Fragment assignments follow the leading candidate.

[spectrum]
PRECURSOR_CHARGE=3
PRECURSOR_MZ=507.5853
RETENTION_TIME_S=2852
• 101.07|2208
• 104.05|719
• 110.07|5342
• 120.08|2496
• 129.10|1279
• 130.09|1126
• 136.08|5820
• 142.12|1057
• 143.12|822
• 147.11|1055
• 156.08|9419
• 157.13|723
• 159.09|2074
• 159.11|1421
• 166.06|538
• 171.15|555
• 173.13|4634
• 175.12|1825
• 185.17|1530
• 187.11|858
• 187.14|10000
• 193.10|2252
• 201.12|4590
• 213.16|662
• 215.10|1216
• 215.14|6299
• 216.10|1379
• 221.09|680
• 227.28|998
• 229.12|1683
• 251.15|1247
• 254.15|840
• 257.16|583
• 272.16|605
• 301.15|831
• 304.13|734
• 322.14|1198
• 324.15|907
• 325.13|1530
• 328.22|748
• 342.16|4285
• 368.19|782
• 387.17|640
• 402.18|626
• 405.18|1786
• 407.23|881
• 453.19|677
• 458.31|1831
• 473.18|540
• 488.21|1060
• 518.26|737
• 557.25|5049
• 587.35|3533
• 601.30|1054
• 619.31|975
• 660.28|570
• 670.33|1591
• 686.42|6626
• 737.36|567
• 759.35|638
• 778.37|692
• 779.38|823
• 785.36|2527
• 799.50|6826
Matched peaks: 187.14 [a2] | 156.08 [y1] | 215.14 [b2] | 136.08 [immonium Y] | 110.07 [immonium H] | 557.25 [y4] | 173.13 [int TV-CO] | 201.12 [int TV] | 342.16 [y2] | 785.36 [y6] | 193.10 [int GY-CO] | 101.07 [immonium Q] | 159.09 [immonium W] | 229.12 [int DI] | 670.33 [y5] | 216.10 [int SQ] | 215.10 [int VD] | 322.14 [int TGY] | 619.31 [b6-H2O] | 324.15 [y2-H2O] | 187.11 [int VD-CO] | 254.15 [b3-H2O] | 518.26 [b5-H2O] | 304.13 [int TGY-H2O] | 221.09 [int GY] | 453.19 [y3-NH3] | 402.18 [int SQW] | 272.16 [b3]
Best match: ITGYTTVDISQWH
Estimated confidence: firm
Could also be: none
PTMs: none
Elemental formula: C69H101N17O22
Calculated mass: 1519.7307 Da
Mass error: +2.2 ppm
Backbone bonds with an ion: 7 of 12
Observed mass: 1519.734 Da
Stretches of unproven order: I1-T2, Y4-V7, S10-Q11

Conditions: Proteins were cut into peptides with trypsin. The experiment used HCD for fragmentation.